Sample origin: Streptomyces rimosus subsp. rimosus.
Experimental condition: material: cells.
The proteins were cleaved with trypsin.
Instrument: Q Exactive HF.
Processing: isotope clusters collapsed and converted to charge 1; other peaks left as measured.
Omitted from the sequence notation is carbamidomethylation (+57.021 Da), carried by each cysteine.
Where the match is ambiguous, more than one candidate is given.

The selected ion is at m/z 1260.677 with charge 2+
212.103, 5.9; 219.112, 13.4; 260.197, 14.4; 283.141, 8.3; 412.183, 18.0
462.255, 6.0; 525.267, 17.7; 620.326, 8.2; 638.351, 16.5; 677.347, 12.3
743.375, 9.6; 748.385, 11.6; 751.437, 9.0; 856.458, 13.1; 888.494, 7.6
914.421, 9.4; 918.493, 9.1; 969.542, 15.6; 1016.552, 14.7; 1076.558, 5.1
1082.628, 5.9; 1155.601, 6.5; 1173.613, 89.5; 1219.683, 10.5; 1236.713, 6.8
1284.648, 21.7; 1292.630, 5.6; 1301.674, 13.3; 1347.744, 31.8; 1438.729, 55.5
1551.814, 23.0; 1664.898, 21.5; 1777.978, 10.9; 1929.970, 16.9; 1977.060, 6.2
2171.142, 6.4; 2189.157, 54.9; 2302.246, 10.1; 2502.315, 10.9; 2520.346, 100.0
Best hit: FALPNAEILIHQPSAGLAGSASDIK
Chance of being right: 0.99
Mods: none
Calculated monoisotopic mass: 2519.3384 Da
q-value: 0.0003
Protein: ATP-dependent Clp protease proteolytic subunit (clpP1, A0ABY3Z778)
Location: 113-137
Residues whose order the peaks leave open: F1-A2, P4-E7, S14-A15, G16-L17, S20-A21, S22-D23, I24-K25
Ions assigned: 212.103 = int(PN), 219.112 = b2, 260.197 = y2, 283.141 = int(PNA), 412.183 = int(PNAE), 462.255 = y4, 525.267 = int(PNAEI), 620.326 = y6, 638.351 = int(PNAEIL), 677.347 = y7, 743.375 = b7, 748.385 = y8, 856.458 = b8, 918.493 = y10, 969.542 = b9, 1076.558 = y12, 1082.628 = b10, 1155.601 = y13-H2O, 1173.613 = y13, 1219.683 = b11, 1284.648 = y14-NH3, 1301.674 = y14, 1347.744 = b12, 1438.729 = y15, 1551.814 = y16, 1664.898 = y17, 1777.978 = y18, 2171.142 = y22-H2O, 2189.157 = y22, 2302.246 = y23, 2520.346 = precursor